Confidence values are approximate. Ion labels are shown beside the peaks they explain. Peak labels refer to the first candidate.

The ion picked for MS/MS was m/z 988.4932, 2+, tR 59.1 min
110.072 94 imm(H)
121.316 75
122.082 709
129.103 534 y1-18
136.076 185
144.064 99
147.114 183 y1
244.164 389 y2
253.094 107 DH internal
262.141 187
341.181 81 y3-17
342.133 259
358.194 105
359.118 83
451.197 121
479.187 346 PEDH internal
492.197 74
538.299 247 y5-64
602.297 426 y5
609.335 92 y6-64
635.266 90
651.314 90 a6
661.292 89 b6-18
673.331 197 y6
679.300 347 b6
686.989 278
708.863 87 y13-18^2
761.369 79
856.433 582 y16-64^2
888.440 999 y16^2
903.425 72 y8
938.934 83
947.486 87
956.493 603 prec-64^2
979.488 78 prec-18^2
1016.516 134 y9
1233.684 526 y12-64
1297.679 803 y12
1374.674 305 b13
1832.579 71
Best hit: VTPEDHPALLTEAPM[+15.9949]NPK
How sure: highly likely, 90%
PTMs: oxidation on M15
Chemical formula: C86H138N22O29S
Theoretical neutral mass: 1974.9721 Da
Share of listed intensity explained: 74%
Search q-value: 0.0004
Order not shown by the fragments: V1-T2, P3-H6, P7-L9, T11-E12, P14-N16

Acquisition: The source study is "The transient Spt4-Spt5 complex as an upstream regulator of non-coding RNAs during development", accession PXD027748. The sample comes from Paramecium tetraurelia. Experimental condition: material: whole-cell extract; time: beginning of sexual cycle (meiosis); medium: WGP medium, then starved; extract: anti-FLAG immunoprecipitate. Proteolysis was carried out with trypsin. Instrument | Q Exactive.